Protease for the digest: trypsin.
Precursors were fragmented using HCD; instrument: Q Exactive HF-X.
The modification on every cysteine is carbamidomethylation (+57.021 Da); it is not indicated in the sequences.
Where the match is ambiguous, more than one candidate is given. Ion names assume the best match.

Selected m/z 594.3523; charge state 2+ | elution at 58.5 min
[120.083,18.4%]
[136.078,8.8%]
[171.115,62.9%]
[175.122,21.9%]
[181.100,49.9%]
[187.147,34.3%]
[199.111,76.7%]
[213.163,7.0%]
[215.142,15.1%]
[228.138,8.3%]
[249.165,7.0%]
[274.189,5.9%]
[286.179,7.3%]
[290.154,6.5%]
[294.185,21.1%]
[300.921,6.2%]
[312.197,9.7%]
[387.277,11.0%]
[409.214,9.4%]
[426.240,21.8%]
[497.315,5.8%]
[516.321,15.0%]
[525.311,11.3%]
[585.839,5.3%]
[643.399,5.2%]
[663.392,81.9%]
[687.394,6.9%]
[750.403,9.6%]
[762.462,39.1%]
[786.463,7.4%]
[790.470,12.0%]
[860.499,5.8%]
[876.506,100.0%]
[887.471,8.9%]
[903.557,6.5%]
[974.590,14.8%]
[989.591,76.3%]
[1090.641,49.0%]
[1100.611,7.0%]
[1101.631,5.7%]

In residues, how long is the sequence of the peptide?
A total of 10 residues.

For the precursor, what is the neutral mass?
A neutral mass of 1186.690 Da follows from (m/z − 1.00728) × 2.

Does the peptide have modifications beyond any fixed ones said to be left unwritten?
The answer is no.

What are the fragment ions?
[(175.122, "y(1) +R"), (274.189, "y(2) +V"), (387.277, "y(3) +I"), (516.321, "y(4) +E"), (663.392, "y(5) +F"), (762.462, "y(6) +V"), (876.506, "y(7) +N"), (989.591, "y(8) +I"), (1090.641, "y(9) +T"), (199.111, "b(2) +PT"), (312.197, "b(3) +I"), (426.240, "b(4) +N"), (525.311, "b(5) +V"), (181.100, "b(2)-H2O"), (294.185, "b(3)-H2O"), (409.214, "b(4)-NH3"), (171.115, "a(2)"), (497.315, "a(5)"), (585.839, "precursor-NH3++"), (187.147, "TI-CO internal"), (213.163, "IV internal"), (215.142, "TI internal"), (228.138, "IN internal"), (120.083, "imm. F")]

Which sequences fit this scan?
* PTINVFEIVR - 0.99